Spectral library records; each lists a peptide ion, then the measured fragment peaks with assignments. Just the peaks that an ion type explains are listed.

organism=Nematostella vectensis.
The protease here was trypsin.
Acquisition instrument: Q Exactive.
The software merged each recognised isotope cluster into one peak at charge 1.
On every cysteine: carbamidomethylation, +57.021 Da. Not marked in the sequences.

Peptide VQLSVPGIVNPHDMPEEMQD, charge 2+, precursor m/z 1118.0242
211.107 : 0.045 <b2-NH3>
214.154 : 0.018 <int. QL-CO>
228.134 : 0.396 <b2>
242.150 : 0.034 <int. QL>
244.092 : 0.029 <y2-H2O>
245.077 : 0.021 <y2-NH3>
260.107 : 0.023 <int. MQ>
262.102 : 0.032 <y2>
268.165 : 0.101 <int. PGI>
311.171 : 0.042 <int. VNP>
341.218 : 0.128 <b3>
367.233 : 0.025 <int. VPGI>
393.145 : 0.018 <y3>
410.239 : 0.260 <b4-H2O>
428.251 : 0.093 <b4>
499.323 : 0.032 <a5>
509.308 : 0.119 <b5-H2O>
527.320 : 0.042 <b5>
748.279 : 0.091 <y6>
879.320 : 0.022 <y7>
1131.405 : 0.063 <y9>
1228.458 : 0.188 <y10>
1441.573 : 0.030 <y12>
1611.669 : 0.032 <y14>
1690.710 : 0.076 <y15-H2O>
1708.728 : 1.000 <y15>
1894.829 : 0.037 <y17>
Match probability: 99%